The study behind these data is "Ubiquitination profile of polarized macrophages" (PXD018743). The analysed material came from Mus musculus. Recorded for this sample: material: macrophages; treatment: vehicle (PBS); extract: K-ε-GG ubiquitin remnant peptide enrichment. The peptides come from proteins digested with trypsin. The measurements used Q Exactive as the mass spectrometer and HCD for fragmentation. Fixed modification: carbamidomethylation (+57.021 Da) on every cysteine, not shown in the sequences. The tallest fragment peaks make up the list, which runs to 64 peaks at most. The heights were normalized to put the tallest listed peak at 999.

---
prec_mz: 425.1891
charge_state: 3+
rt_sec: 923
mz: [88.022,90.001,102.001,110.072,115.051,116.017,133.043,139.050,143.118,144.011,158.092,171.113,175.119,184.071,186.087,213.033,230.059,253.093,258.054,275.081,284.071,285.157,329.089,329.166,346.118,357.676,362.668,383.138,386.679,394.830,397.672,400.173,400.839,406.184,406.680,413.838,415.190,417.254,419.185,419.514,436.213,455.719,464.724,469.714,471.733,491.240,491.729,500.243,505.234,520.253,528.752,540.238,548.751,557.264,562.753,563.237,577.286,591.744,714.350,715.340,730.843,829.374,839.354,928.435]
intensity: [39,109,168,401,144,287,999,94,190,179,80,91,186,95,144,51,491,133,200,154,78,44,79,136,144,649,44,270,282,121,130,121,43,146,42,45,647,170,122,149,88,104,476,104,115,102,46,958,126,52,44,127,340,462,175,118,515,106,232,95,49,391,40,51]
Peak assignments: 175.119 [y1 +R] | 417.254 [y2 +K[GG]] | 577.286 [y3 +C] | 714.350 [y4 +H] | 357.676 [y4²⁺] | 829.374 [y5 +D] | 415.190 [y5²⁺] | 928.435 [y6 +V] | 464.724 [y6²⁺] | 500.243 [y7²⁺ +A] | 557.264 [y8²⁺ +N] | 275.081 [b2 +CN] | 346.118 [b3 +A] | 158.092 [y1-NH3] | 406.184 [y5-H2O²⁺] | 406.680 [y5-NH3²⁺] | 455.719 [y6-H2O²⁺] | 491.240 [y7-H2O²⁺] | 491.729 [y7-NH3²⁺] | 548.751 [y8-NH3²⁺] | 258.054 [b2-NH3] | 329.089 [b3-NH3] | 133.043 [a1] | 419.185 [precursor-H2O³⁺] | 419.514 [precursor-NH3³⁺] | 143.118 [int. AV-CO] | 171.113 [int. AV] | 186.087 [int. NA] | 253.093 [int. DH] | 285.157 [int. NAV] | 540.238 [int. HCK[GG]] | 110.072 [imm. H]
Possible sequences:
#1 CNAVDHCK[GG]R	very high, 99%
Mods: a diglycine remnant of ubiquitin on K8; Formula: C48H80N20O17S2; Intensity explained: 68%; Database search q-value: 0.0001; Protein's organism: Mus musculus; Observed mass: 1272.545 Da; Residues whose order the peaks leave open: none